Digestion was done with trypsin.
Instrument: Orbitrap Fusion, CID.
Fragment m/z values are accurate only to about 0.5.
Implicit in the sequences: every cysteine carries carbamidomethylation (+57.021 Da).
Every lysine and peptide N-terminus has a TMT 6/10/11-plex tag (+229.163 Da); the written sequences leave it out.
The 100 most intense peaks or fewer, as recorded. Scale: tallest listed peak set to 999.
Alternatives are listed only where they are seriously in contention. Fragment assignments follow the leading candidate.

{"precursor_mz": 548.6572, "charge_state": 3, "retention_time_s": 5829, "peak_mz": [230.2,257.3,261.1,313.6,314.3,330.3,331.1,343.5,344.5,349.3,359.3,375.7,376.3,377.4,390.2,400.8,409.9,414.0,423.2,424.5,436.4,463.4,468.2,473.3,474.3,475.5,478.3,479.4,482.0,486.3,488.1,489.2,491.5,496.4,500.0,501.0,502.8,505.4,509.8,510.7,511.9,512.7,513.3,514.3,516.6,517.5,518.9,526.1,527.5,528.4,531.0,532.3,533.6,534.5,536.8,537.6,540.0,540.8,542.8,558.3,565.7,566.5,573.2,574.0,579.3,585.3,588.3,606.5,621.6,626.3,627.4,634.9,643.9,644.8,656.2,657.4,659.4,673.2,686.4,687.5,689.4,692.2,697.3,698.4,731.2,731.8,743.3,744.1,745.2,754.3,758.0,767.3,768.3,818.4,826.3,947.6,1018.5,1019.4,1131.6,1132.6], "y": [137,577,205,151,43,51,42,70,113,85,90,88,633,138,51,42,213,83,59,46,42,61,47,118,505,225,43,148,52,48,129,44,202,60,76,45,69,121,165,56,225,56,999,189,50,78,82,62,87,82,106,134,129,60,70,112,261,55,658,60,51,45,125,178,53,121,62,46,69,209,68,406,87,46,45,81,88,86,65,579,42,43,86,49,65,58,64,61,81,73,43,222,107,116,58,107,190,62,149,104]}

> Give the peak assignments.
257.3  y_2++
344.5  b_5++
349.3  y_4++
359.3  y_1-NH3
376.3  y_1
377.4  y_1 isotope
409.9  b_6++
414.0  y_5++
473.3  b_3
474.3  b_7++
479.4  y_6++
509.8  b_8++
513.3  y_2
514.3  y_2 isotope
542.8  precursor-H2O+++
626.3  y_3
627.4  y_3 isotope
634.9  b_10++
657.4  y_10++
687.5  b_5
697.3  y_4
698.4  y_4 isotope
818.4  b_6
826.3  y_5
947.6  b_7
1018.5  b_8
1019.4  b_8 isotope
1131.6  b_9
1132.6  b_9 isotope

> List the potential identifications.
1) TAATIMEALHK (firm)